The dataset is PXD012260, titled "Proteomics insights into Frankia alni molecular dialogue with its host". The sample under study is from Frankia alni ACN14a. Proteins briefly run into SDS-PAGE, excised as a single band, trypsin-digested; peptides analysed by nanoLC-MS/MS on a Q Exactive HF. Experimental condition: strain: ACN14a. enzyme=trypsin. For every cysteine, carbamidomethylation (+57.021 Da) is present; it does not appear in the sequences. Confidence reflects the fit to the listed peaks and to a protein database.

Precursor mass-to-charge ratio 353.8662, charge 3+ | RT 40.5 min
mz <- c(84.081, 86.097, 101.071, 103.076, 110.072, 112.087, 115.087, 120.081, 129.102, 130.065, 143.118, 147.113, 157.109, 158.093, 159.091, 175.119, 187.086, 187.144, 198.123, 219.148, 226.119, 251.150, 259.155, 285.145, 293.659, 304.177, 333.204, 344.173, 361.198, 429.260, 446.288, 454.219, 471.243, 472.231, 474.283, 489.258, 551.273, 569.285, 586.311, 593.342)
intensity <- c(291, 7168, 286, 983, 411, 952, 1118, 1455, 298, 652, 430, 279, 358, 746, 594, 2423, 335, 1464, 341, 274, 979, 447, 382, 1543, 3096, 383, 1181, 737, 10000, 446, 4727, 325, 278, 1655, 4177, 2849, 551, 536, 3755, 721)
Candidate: RFGLPQWR
Probability: 0.99
Elemental formula: C50H74N16O10
Monoisotopic mass: 1058.5774 Da
Precursor mass error: -0.6 ppm
From protein: Glutamate-1-semialdehyde aminotransferase (Aminomutase), PLP-dependent (FRAAL6024, Q0RD26)
Location: 133-140
Species: Frankia alni
Precursor neutral mass: 1058.577 Da
Annotation: 361.198 -> b3; 86.097 -> immonium L/I; 446.288 -> a4; 474.283 -> b4; 586.311 -> y4; 293.659 -> y4^2; 489.258 -> y3; 175.119 -> y1; 472.231 -> y3-NH3; 285.145 -> y4-NH3^2; 120.081 -> immonium F; 333.204 -> a3; 226.119 -> int(PQ); 112.087 -> immonium R-NH3; 158.093 -> y1-NH3; 344.173 -> b3-NH3; 159.091 -> immonium W; 569.285 -> y4-NH3; 304.177 -> b2; 157.109 -> y1-H2O; 198.123 -> int(PQ-CO); 101.071 -> immonium Q; 471.243 -> y3-H2O